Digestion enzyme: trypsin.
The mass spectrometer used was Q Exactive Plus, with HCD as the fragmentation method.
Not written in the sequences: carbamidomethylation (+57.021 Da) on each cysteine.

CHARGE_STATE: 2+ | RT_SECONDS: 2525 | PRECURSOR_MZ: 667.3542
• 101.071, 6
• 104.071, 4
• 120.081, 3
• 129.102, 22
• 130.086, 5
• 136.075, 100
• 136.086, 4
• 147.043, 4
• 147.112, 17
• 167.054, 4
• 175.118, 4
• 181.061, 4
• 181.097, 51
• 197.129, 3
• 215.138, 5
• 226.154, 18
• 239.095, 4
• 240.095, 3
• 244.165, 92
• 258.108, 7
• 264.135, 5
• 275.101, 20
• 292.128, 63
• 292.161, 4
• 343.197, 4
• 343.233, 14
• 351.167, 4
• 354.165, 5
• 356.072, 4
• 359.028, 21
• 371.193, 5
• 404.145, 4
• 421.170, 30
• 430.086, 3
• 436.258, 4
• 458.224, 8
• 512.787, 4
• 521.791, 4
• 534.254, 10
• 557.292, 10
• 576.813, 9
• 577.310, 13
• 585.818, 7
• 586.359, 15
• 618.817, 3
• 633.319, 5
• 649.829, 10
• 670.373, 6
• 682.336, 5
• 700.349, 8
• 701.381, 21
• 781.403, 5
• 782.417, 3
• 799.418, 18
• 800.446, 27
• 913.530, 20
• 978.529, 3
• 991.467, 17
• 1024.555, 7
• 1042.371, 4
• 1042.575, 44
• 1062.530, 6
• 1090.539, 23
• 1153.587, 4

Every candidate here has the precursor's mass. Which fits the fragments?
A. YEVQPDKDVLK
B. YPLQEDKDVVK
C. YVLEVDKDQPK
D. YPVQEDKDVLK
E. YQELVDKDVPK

Option E. Looking at matched b and y ions, we get 2 for A, 2 for B, 4 for C, 2 for D and 16 for E.

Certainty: high, 99%
Fragment annotation:
ion	m/z
imm Y	136.075
y2	244.165
b2	292.128
y9	1042.575
b3	421.170
y7	800.446
b9	1090.539
y1-H2O	129.102
y6	701.381
y8	913.530
b2-NH3	275.101
y2-H2O	226.154
b8	991.467
y1	147.112
y5	586.359
y3	343.233
y10-NH3++	577.310
b4	534.254
y10-H2O++	576.813
int VDKD	458.224
y10++	585.818
int QE	258.108
y9-H2O	1024.555
imm Q	101.071
int QEL	371.193
a2	264.135
y1-NH3	130.086
b5	633.319
y9++	521.791
int VDK	343.197
y9-H2O++	512.787
b3-NH3	404.145
int QE-H2O	240.095
int VP	197.129